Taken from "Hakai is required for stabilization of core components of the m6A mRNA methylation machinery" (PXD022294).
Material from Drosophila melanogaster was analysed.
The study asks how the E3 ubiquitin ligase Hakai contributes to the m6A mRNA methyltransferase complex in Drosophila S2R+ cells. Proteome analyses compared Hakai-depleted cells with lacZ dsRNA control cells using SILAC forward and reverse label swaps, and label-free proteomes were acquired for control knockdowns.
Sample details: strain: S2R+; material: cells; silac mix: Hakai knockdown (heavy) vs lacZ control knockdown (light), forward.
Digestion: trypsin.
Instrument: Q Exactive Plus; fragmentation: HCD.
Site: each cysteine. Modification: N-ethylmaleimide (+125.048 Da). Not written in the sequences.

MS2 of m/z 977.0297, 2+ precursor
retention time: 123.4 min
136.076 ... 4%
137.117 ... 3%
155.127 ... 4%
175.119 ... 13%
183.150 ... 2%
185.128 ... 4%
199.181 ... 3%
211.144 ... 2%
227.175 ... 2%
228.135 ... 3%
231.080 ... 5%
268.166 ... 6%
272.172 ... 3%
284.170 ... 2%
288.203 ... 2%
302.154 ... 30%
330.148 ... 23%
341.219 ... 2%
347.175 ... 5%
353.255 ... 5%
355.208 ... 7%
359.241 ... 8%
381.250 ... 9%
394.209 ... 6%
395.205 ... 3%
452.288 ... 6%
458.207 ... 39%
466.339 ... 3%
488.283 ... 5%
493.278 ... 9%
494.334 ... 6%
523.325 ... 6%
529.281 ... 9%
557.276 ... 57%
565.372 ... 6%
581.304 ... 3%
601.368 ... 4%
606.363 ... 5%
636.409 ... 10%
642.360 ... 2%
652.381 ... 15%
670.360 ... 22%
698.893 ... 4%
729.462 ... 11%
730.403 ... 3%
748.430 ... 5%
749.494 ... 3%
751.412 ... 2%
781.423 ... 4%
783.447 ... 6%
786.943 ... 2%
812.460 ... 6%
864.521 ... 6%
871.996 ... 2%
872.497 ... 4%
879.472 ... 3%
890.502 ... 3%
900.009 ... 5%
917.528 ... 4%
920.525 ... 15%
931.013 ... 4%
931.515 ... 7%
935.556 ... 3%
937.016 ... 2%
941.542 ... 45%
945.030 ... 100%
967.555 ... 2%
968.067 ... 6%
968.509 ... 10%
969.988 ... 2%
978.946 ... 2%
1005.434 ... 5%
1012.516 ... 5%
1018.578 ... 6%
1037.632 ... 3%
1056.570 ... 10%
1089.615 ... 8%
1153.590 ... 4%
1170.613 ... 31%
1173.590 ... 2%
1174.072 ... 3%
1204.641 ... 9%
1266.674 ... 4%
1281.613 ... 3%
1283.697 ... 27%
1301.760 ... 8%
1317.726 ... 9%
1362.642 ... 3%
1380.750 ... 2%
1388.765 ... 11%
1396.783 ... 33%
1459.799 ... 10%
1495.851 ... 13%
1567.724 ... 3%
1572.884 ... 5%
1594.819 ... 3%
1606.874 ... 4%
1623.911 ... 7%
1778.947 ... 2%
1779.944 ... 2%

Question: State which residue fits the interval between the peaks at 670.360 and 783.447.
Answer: They sit 113.087 apart, and that matches leucine or isoleucine (L/I) (residue mass 113.084).

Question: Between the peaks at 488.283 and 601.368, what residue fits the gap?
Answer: With a residue mass of 113.084, leucine or isoleucine (L/I) matches the gap of 113.085.

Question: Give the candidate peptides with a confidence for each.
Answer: [Acetyl]-MGVQVLINDPDKLEAIR, probability 0.90

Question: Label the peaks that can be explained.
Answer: 175.12 = y(1), 185.13 = int(AI), 199.18 = int(LI-CO), 227.18 = int(LI), 228.14 = int(VQ), 231.08 = b(2), 288.20 = y(2), 302.15 = a(3), 330.15 = b(3), 341.22 = int(QVL), 359.24 = y(3), 458.21 = b(4), 488.28 = y(4), 529.28 = a(5), 557.28 = b(5), 601.37 = y(5), 670.36 = b(6), 698.89 = y(12)++, 729.46 = y(6), 748.43 = y(13)++, 783.45 = b(7), 812.46 = y(14)++, 879.47 = b(8)-H2O, 890.50 = y(16)++, 941.54 = y(8), 968.51 = p-NH3++, 1012.52 = b(9), 1056.57 = y(9), 1153.59 = y(10)-NH3, 1170.61 = y(10), 1266.67 = y(11)-NH3, 1283.70 = y(11), 1396.78 = y(12), 1495.85 = y(13), 1594.82 = b(14), 1606.87 = y(14)-NH3, 1623.91 = y(14), 1778.95 = b(16), 1779.94 = b(16) isotope

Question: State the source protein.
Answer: T-complex protein 1 subunit alpha (CCT1, P12613), residues 251 to 267.

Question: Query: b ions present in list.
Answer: b2, b3, b4, b5, b6, b7, b9, b14 and b16.